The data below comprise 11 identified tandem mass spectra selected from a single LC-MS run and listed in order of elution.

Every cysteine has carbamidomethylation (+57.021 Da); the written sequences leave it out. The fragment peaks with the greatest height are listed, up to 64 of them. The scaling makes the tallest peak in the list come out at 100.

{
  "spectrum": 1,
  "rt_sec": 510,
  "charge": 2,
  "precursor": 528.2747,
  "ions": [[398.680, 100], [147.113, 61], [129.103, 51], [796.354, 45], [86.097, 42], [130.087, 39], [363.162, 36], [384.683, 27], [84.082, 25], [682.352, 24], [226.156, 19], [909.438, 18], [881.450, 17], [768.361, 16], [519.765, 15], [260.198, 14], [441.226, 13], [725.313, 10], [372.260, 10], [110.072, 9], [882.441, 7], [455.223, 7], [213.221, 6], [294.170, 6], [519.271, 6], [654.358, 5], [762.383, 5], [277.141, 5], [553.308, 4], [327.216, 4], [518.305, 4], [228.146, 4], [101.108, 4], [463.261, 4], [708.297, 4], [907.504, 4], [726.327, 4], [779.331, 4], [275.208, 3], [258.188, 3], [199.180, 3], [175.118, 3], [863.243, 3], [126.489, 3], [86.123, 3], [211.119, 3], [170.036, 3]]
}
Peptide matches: {"HREMGNAIK": 0.90}
Mods: none; Calculated mass: 1054.5342 Da; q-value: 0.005; Organism: Mus musculus; Measured neutral mass: 1054.535 Da
Assigned peaks: 147.113 y1, 260.198 y2, 762.383 y7, 294.170 b2, 725.313 b6, 363.162 b6(2+), 796.354 b7, 398.680 b7(2+), 909.438 b8, 455.223 b8(2+), 129.103 y1-18, 130.087 y1-17, 277.141 b2-17, 708.297 b6-17, 779.331 b7-17, 768.361 a7, 519.271 prec-18(2+), 519.765 prec-17(2+), 84.082 imm(K-17), 86.097 imm(L/I), 101.108 imm(K), 110.072 imm(H)

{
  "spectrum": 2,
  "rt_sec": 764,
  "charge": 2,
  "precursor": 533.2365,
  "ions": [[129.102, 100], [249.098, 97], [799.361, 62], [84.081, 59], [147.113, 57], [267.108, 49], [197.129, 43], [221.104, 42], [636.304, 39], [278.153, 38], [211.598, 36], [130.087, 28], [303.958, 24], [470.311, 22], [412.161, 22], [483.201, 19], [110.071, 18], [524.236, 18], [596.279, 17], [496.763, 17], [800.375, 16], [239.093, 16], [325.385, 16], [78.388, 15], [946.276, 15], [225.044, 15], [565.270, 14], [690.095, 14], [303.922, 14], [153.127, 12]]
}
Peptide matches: {"EHYITDCK": 0.90}
Mods: only the fixed ones; Calculated mass: 1064.4597 Da; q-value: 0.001; Organism: Mus musculus; Measured neutral mass: 1064.458 Da
Assigned peaks: 147.113 y1, 636.304 y5, 799.361 y6, 267.108 b2, 129.102 y1-18, 130.087 y1-17, 249.098 b2-18, 412.161 b3-18, 524.236 prec-18(2+), 84.081 imm(K-17), 110.071 imm(H)

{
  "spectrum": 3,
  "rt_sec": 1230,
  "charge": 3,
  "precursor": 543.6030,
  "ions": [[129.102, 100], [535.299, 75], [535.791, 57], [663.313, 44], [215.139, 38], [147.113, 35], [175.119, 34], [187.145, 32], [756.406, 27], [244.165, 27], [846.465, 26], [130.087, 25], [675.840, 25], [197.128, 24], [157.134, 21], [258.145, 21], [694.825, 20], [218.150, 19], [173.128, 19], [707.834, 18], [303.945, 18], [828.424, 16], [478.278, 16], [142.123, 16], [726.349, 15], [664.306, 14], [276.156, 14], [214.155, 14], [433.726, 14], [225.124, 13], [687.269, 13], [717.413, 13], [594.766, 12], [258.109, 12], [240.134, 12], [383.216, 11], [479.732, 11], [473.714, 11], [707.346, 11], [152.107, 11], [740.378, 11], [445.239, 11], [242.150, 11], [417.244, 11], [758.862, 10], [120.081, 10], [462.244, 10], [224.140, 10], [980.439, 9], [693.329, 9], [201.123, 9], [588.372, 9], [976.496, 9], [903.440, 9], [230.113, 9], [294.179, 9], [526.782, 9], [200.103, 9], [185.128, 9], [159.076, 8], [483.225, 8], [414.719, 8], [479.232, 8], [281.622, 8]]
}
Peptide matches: {"LTGAVM(+15.99)HYGNM(+15.99)KFK": 0.90}
Mods: oxidation on M6 and oxidation on M11; Calculated mass: 1627.7851 Da; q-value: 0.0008; Measured neutral mass: 1627.787 Da
Assigned peaks: 147.113 y1, 294.179 y2, 740.378 y6, 903.440 y7, 707.834 y12(2+), 215.139 b2, 129.102 y1-18, 130.087 y1-17, 976.496 y8-64, 197.128 b2-18, 187.145 a2, 244.165 a3, 230.113 internal-TGA, 120.081 imm(F)

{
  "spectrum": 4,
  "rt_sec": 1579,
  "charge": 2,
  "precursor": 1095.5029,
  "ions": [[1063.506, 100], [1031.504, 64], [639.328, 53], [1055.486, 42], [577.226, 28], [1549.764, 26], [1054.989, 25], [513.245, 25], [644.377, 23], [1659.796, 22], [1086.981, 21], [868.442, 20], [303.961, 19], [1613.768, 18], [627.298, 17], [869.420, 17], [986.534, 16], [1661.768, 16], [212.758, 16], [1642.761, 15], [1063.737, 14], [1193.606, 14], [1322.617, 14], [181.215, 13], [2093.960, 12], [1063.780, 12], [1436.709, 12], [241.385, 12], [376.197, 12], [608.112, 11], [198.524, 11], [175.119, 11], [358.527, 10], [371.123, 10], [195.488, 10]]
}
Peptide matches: {"KM(+15.99)EGDLNEM(+15.99)EIQLNHSNR": 0.90}
Mods: oxidation on M2 and oxidation on M9; Calculated mass: 2188.9841 Da; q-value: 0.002; Measured neutral mass: 2188.991 Da
Assigned peaks: 175.119 y1, 376.197 y3, 513.245 y4, 627.298 y5, 868.442 y7, 1613.768 y13, 577.226 b5, 1193.606 y10-64, 1549.764 y13-64, 1086.981 prec-17(2+)

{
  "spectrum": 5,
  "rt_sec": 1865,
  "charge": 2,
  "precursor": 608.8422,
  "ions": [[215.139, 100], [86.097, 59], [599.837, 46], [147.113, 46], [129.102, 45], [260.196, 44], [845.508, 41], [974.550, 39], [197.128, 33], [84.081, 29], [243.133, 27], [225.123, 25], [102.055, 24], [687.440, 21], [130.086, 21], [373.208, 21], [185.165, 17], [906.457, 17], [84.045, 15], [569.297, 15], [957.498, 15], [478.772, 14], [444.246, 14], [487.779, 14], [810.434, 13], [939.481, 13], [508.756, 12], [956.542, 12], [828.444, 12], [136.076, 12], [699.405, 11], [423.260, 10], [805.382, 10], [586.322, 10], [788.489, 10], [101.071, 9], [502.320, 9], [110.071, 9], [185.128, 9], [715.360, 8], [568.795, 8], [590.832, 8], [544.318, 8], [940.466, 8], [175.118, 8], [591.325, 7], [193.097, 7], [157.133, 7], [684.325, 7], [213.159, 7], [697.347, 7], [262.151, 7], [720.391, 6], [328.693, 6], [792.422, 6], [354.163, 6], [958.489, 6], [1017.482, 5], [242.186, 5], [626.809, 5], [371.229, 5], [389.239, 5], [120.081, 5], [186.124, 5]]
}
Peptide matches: {"ELEGTGKLEIK": 0.99}
Mods: none; Calculated mass: 1215.6711 Da; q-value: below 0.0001; Organism: Mus musculus; Measured neutral mass: 1215.670 Da
Assigned peaks: 147.113 y1, 260.196 y2, 389.239 y3, 502.320 y4, 687.440 y6, 788.489 y7, 845.508 y8, 423.260 y8(2+), 974.550 y9, 487.779 y9(2+), 544.318 y10(2+), 243.133 b2, 715.360 b7, 828.444 b8, 129.102 y1-18, 130.086 y1-17, 242.186 y2-18, 371.229 y3-18, 956.542 y9-18, 478.772 y9-18(2+), 225.123 b2-18, 354.163 b3-18, 697.347 b7-18, 810.434 b8-18, 939.481 b9-18, 940.466 b9-17, 102.055 a1, 215.139 a2, 599.837 prec-18(2+), 186.124 internal-GK, 84.045 imm(E-18), 84.081 imm(K-17), 86.097 imm(L/I)

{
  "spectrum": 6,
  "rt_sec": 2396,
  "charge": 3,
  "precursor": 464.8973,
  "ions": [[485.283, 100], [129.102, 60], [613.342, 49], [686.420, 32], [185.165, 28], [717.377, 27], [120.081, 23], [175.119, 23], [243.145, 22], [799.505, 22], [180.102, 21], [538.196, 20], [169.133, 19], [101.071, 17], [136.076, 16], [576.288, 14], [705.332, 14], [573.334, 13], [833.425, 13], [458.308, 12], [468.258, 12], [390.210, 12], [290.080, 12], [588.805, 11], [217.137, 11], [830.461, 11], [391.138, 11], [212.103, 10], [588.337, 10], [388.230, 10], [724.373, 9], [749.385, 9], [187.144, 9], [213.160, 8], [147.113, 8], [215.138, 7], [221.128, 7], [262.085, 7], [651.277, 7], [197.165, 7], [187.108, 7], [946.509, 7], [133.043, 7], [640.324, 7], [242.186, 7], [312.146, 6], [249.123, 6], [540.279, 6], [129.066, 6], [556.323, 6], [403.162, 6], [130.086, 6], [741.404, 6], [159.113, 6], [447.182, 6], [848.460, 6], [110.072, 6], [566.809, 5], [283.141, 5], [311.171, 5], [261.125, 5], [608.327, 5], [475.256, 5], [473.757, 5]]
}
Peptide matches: {"FTCEIQGAPNVR via the M+1 peak": 0.90}
Mods: only the fixed ones; Calculated mass: 1390.6663 Da; Measured neutral mass: 1391.670 Da (M+1 peak)
Assigned peaks: 175.119 y1, 388.230 y3, 485.283 y4, 243.145 y4(2+), 556.323 y5, 613.342 y6, 741.404 y7, 249.123 b2, 538.196 b4, 651.277 b5, 468.258 y4-17, 724.373 y7-17, 221.128 a2, 283.141 internal-APN, 311.171 internal-PNV, 403.162 internal-CEI, 101.071 imm(Q), 120.081 imm(F), 133.043 imm(C(cam))
Likely interfering peptide: IM(+15.99)SVIKEWGTGR, 3+, precursor 464.91. Ions: 261.125 b2, 390.210 y4, 576.288 y5, 705.332 y6, 833.425 y7, 946.509 y8

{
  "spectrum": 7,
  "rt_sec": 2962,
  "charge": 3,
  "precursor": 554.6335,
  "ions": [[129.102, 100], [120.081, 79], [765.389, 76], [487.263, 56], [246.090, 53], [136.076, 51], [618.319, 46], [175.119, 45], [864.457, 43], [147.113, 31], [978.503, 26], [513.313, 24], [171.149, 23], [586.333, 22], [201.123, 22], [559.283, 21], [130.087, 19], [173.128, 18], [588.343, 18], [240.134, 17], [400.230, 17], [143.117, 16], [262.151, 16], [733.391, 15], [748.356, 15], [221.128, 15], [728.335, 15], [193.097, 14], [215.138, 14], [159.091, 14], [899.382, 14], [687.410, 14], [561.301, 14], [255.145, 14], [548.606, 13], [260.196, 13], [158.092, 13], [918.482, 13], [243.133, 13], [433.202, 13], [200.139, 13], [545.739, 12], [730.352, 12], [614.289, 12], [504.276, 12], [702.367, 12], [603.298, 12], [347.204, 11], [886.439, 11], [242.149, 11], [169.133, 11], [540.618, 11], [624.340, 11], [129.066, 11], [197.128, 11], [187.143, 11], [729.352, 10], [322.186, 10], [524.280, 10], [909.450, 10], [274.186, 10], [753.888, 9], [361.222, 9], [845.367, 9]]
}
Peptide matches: {"GIVSKDDITFVSGAPR": 0.90}
Mods: none; Calculated mass: 1660.8784 Da; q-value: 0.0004; Organism: Mus musculus; Measured neutral mass: 1660.879 Da
Assigned peaks: 175.119 y1, 400.230 y4, 487.263 y5, 586.333 y6, 733.391 y7, 158.092 y1-17, 255.145 y2-17, 143.117 a2, 120.081 imm(F)

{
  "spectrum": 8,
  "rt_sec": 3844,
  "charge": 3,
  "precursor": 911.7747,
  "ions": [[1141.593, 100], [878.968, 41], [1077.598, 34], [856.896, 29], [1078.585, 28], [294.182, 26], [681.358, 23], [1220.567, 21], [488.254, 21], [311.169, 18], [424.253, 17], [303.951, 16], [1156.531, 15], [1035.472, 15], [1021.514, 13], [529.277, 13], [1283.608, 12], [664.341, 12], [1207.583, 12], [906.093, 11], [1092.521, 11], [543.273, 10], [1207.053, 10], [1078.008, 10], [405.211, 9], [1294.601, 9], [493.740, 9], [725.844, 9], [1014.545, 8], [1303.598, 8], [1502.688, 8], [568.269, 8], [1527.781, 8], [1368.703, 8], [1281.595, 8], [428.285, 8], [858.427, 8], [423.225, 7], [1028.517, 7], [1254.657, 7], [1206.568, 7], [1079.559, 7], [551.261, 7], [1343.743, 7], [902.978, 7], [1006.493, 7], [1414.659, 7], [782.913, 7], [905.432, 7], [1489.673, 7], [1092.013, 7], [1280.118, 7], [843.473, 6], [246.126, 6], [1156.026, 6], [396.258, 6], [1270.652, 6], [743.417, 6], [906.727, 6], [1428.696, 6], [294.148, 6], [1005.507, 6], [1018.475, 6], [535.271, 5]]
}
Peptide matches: {"RRAGAEGSSNVFSMFDQTQIQEFK": 0.90}
Mods: none; Calculated mass: 2732.2977 Da; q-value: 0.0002; Organism: Mus musculus; Measured neutral mass: 2732.302 Da
Assigned peaks: 294.182 y2, 423.225 y3, 1021.514 y8, 1283.608 y10, 1414.659 y11, 1018.475 y17(2+), 493.740 b10(2+), 543.273 b11(2+), 725.844 b14(2+), 856.896 b16(2+), 1035.472 b19(2+), 1092.013 b20(2+), 1156.026 b21(2+), 1220.567 b22(2+), 405.211 y3-18, 1280.118 y23-18(2+), 906.093 prec-17(3+), 1092.521 b20(2+) M+1, 1156.531 b21(2+) M+1
Likely interfering peptide: AGEPVNIPADVTGLPM(+15.99)PK, 2+, precursor 911.47. Ions: 488.254 y4, 568.269 b6, 681.358 b7, 1141.593 y11

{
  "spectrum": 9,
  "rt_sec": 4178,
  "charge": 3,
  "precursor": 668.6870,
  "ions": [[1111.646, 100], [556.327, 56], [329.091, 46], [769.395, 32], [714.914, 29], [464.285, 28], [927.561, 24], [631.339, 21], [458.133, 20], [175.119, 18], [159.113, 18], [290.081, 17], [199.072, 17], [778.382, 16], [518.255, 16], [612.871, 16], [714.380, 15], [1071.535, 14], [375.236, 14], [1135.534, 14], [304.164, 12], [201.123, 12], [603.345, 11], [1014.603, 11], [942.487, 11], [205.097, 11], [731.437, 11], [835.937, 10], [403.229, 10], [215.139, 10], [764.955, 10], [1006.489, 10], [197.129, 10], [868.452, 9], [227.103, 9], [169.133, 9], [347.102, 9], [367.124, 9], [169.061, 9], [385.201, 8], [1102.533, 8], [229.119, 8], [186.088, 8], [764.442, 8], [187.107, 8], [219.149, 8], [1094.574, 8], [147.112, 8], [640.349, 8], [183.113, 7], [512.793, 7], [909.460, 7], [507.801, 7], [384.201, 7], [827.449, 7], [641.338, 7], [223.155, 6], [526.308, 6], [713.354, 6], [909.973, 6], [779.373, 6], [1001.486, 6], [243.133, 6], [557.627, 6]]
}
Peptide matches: {"EGCEVGFIPSPVKLDSLR via the M+1 peak": 0.90}
Mods: only the fixed ones; Calculated mass: 2002.0194 Da; Measured neutral mass: 2003.039 Da (M+1 peak)
Assigned peaks: 175.119 y1, 375.236 y3, 603.345 y5, 731.437 y6, 927.561 y8, 464.285 y8(2+), 1014.603 y9, 507.801 y9(2+), 1111.646 y10, 556.327 y10(2+), 612.871 y11(2+), 714.914 y13(2+), 764.442 y14(2+), 347.102 b3, 169.061 b2-18, 329.091 b3-18, 458.133 b4-18, 169.133 internal-PV-28, 183.113 internal-SL-18, 197.129 internal-PV, 201.123 internal-SL, 205.097 internal-GF, 229.119 internal-EV, 290.081 internal-CE, 304.164 internal-VGF

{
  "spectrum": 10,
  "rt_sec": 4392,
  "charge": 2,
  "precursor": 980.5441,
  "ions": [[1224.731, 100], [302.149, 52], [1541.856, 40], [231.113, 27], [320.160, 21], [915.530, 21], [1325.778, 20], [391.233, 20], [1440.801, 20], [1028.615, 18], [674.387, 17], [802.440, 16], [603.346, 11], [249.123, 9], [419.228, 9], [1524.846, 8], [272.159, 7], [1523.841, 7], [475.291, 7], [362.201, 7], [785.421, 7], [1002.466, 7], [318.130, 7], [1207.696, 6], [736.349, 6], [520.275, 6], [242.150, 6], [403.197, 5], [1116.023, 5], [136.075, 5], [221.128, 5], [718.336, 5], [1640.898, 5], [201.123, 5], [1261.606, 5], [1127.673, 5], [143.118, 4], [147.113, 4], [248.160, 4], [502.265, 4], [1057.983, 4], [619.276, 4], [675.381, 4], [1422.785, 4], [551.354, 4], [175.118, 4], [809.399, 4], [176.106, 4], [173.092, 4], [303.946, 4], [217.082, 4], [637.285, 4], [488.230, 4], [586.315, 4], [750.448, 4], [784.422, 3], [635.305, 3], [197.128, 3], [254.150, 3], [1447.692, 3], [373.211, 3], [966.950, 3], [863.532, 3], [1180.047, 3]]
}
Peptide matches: {"FTAVTDTPVLLQAQLNTK": 0.99}
Mods: none; Calculated mass: 1959.0677 Da; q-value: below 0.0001; Organism: Mus musculus; Measured neutral mass: 1959.074 Da
Assigned peaks: 147.113 y1, 248.160 y2, 362.201 y3, 475.291 y4, 603.346 y5, 674.387 y6, 802.440 y7, 915.530 y8, 1028.615 y9, 1127.673 y10, 1224.731 y11, 1325.778 y12, 1440.801 y13, 1541.856 y14, 1640.898 y15, 249.123 b2, 320.160 b3, 419.228 b4, 520.275 b5, 635.305 b6, 736.349 b7, 586.315 y5-17, 784.422 y7-18, 785.421 y7-17, 1207.696 y11-17, 1422.785 y13-18, 1523.841 y14-18, 1524.846 y14-17, 231.113 b2-18, 302.149 b3-18, 502.265 b5-18, 718.336 b7-18, 221.128 a2, 391.233 a4, 173.092 internal-TA, 197.128 internal-PV, 201.123 internal-VT, 217.082 internal-TD, 242.150 internal-LQ, 254.150 internal-TAV-18, 272.159 internal-TAV, 318.130 internal-TDT, 551.354 internal-PVLLQ

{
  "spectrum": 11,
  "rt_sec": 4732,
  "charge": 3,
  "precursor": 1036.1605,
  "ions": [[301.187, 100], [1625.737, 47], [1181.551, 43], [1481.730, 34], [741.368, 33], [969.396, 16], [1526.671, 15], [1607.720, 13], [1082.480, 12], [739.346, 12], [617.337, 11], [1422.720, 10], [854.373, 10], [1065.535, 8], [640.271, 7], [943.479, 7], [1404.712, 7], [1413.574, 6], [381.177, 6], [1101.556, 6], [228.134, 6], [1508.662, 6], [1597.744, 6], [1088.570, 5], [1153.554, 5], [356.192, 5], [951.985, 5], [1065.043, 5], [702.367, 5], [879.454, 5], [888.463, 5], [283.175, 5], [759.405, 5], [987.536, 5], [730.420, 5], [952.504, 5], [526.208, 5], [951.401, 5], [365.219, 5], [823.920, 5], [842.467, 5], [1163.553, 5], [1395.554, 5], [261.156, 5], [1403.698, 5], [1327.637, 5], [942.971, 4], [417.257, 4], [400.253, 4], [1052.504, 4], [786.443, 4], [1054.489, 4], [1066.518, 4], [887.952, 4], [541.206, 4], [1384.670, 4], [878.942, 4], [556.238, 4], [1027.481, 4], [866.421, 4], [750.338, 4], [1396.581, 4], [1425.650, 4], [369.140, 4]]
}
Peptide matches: {"EASTGQWQLCHDLVPGPECVVDDLVPGK": 0.90}
Mods: only the fixed ones; Calculated mass: 3105.4536 Da; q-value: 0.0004; Organism: Mus musculus; Measured neutral mass: 3105.460 Da
Assigned peaks: 301.187 y3, 400.253 y4, 842.467 y8, 1101.556 y10, 1327.637 y12, 1384.670 y13, 1481.730 y14, 741.368 y14(2+), 1413.574 b12, 1526.671 b13, 1625.737 b14, 283.175 y3-18, 556.238 b6-18, 1395.554 b12-18, 1396.581 b12-17, 1508.662 b13-18, 1607.720 b14-18, 1597.744 a14, 381.177 internal-PGPE, 526.208 internal-LCHD, 541.206 internal-PGPEC, 640.271 internal-PGPECV

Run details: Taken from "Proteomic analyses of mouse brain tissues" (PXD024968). The sample under study is from Mus musculus. Proteins were subjected to digestion with trypsin. Fragmentation: HCD; instrument: Q Exactive HF.